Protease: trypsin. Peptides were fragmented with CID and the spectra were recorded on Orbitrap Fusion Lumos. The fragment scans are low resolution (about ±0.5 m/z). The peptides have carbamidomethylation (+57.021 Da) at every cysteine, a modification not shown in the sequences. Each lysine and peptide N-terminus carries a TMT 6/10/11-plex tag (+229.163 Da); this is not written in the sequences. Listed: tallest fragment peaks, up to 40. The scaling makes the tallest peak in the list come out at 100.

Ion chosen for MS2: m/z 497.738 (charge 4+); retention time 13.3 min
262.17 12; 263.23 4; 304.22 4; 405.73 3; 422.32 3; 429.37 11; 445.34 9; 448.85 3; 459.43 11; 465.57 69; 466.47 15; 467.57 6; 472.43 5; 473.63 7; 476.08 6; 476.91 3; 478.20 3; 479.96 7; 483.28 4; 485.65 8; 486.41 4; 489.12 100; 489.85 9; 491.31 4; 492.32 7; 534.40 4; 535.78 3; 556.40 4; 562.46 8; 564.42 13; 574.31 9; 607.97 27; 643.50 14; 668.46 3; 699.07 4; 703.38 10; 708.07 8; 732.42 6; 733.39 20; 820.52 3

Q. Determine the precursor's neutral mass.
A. Result 1986.923 Da; calc: (m/z − 1.00728) × 4.

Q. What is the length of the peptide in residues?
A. 16 amino acid residues.

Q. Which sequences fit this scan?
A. SGAEEASGHRQDTEER
Confidence: firm

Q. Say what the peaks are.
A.
m/z 304.22: y_2
m/z 429.37: y_11 3+
m/z 445.34: b_3
m/z 485.65: b_12 3+
m/z 534.40: y_4
m/z 535.78: y_8 2+
m/z 564.42: y_9 2+
m/z 574.31: b_4
m/z 607.97: y_10 2+
m/z 643.50: y_11 2+
m/z 703.38: b_5
m/z 708.07: y_12 2+

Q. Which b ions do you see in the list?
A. b3, b4, b5 and b12.

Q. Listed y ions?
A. y2, y4, y8, y9, y10, y11 and y12.

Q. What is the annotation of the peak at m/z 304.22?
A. m/z 304.22 is labelled y_2, which refers to the last 2 residues (ER), charge 1+.

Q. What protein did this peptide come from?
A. Nucleolar MIF4G domain-containing protein 1 (NOM1, Q5C9Z4), residues 114 to 129.